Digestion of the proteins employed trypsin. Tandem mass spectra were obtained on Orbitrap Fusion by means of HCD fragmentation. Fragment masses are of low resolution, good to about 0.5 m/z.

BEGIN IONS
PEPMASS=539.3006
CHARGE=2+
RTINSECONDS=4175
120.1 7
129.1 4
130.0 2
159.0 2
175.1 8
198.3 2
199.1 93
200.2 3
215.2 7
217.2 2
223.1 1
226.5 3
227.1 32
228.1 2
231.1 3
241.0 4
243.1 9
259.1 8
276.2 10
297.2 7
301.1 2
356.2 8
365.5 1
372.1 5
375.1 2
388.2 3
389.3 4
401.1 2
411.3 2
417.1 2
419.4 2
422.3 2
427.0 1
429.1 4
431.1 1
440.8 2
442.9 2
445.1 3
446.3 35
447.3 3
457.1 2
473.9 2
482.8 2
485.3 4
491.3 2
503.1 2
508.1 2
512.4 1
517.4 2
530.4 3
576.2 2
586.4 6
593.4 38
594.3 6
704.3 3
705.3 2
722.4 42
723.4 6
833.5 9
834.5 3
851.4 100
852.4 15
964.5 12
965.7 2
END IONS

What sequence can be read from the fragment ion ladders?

Precursor record: m/z 539.3006 | charge 2+ | neutral mass 1076.587 Da.

The y series is read from the C-terminus and starts from water plus a proton (19.018):
y1 175.1: +156.1 = R
y2 276.2: +101.1 = T
y3 389.3: +113.1 = L/I
y4 446.3: +57.0 = G
y5 593.4: +147.1 = F
y6 722.4: +129.0 = E
y7 851.4: +129.0 = E
y8 964.5: +113.1 = L/I
MH+ exceeds the last y ion by 113.1, corresponding to L/I

Reading the b ions from the N-terminus, with a proton (1.007) as the start:
b2 227.1: +226.1 = a mass that would fit E + P, or L/I + L/I
b3 356.2: +129.1 = E
b4 485.3: +129.1 = E

The match is the peptide LLEEFGLTR. Its calculated mass is 1076.587 Da. The ladders do not distinguish L from I.

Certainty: confident, 99%
Fragment ions: 120.1: immonium F, 175.1: y1, 199.1: a2, 227.1: b2, 259.1: y2-NH3, 276.2: y2, 297.2: y5^2, 356.2: b3, 389.3: y3, 446.3: y4, 447.3: y4 isotope, 485.3: b4, 530.4: p-H2O^2, 593.4: y5, 594.3: y5 isotope, 704.3: y6-H2O, 722.4: y6, 723.4: y6 isotope, 833.5: y7-H2O, 851.4: y7, 852.4: y7 isotope, 964.5: y8, 965.7: y8 isotope